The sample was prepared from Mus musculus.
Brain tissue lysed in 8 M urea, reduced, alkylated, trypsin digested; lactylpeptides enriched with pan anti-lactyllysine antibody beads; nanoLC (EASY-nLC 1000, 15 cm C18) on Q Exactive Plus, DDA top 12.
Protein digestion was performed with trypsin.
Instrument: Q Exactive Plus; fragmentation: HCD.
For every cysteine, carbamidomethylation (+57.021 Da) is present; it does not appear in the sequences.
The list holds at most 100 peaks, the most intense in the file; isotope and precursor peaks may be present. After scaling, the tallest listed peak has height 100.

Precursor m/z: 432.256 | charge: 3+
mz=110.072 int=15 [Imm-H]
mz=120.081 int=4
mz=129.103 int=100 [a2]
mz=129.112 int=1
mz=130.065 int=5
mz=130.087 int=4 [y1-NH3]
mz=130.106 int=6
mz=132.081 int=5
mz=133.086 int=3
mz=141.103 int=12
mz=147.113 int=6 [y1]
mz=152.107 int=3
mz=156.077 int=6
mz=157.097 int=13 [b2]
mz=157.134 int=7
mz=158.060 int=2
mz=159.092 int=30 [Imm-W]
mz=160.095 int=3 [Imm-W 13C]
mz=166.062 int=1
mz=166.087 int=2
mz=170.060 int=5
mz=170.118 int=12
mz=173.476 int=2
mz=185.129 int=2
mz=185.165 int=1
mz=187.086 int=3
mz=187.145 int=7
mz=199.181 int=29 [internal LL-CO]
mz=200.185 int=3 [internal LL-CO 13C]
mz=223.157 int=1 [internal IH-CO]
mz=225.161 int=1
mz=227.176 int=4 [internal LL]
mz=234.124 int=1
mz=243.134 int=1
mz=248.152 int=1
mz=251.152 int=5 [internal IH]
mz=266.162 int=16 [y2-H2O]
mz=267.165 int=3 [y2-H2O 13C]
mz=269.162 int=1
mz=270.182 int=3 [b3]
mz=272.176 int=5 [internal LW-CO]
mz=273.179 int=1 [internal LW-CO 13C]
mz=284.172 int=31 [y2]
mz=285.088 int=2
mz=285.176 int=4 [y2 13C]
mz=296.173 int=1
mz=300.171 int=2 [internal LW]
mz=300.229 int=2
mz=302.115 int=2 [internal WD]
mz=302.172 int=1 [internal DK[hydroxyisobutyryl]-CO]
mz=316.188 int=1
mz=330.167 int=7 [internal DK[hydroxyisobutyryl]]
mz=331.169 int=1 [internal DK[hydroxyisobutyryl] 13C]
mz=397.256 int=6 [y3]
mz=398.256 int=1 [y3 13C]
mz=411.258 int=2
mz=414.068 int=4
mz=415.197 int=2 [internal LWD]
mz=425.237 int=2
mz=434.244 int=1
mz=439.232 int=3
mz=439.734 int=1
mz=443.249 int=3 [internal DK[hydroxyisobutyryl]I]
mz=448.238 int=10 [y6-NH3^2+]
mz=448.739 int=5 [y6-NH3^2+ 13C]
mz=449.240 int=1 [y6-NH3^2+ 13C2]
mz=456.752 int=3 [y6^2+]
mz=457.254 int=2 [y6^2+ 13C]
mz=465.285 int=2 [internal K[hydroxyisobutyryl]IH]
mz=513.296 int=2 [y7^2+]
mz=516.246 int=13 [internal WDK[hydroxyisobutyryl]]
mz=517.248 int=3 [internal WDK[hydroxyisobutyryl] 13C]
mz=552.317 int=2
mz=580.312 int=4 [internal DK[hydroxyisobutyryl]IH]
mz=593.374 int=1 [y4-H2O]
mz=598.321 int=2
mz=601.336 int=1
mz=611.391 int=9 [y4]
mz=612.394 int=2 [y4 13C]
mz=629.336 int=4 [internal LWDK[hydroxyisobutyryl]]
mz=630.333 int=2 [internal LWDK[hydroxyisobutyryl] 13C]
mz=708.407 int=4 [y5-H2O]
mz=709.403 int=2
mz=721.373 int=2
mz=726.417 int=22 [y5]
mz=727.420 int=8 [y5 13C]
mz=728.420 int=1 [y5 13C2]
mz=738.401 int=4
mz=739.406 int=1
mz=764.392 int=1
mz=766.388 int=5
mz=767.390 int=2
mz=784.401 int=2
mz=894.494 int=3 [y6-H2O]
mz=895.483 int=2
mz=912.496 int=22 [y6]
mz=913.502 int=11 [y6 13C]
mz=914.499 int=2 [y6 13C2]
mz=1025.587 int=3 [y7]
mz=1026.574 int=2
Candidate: GVLLWDK[hydroxyisobutyryl]IHK [0.90]
PTMs: hydroxyisobutyrylation on K7; Formula: C62H99N15O15; Matched intensity: 76%; Backbone bonds with an ion: 8 of 9; Neutral mass: 1293.746 Da